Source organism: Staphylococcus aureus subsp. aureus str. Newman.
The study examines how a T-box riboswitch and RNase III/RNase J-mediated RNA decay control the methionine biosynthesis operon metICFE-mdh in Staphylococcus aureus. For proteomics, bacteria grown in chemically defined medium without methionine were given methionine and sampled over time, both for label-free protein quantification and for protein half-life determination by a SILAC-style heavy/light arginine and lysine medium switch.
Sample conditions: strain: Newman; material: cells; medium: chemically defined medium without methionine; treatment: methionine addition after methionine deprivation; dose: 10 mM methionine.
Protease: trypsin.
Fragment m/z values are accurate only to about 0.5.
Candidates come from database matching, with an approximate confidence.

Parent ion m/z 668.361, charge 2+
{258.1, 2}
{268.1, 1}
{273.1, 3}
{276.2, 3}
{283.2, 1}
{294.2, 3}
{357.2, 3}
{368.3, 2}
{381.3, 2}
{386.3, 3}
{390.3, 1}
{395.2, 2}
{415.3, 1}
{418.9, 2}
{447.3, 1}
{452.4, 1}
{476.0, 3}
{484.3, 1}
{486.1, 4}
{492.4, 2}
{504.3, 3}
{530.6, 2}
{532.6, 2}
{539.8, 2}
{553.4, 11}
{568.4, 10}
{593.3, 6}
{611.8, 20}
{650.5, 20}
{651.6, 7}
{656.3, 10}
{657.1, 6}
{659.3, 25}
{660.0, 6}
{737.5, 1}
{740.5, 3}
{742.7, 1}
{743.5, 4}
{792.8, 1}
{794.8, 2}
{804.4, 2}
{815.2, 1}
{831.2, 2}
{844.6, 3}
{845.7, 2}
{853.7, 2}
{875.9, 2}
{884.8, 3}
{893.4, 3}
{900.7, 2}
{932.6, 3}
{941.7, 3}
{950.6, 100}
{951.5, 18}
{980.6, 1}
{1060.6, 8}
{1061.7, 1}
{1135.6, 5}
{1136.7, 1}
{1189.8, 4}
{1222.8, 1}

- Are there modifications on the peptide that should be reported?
  No, there is none to report.

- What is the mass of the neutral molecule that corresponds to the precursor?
  1334.707 Da = 2 × (m/z − 1.00728).

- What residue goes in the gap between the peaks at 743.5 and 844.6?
  For a gap of 101.1, the match is threonine (T), with residue mass 101.0.

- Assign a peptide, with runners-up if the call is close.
  ISGKPLFTSEEK, probability 0.99

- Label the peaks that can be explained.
  276.2 is y2, 386.3 is b4, 476.0 is y8++, 539.8 is y9++, 568.4 is y10++, 593.3 is y5, 611.8 is y11++, 659.3 is p-H2O++, 740.5 is y6, 743.5 is b7, 844.6 is b8, 845.7 is b8 13C, 932.6 is y8-H2O, 950.6 is y8, 951.5 is y8 13C, 1060.6 is b10, 1135.6 is y10, 1136.7 is y10 13C

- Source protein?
  Peptide methionine sulfoxide reductase MsrB (msrB, A6QGX4), residues 43 to 54.

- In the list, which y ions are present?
  y2, y5, y6, y8, y9, y10 and y11.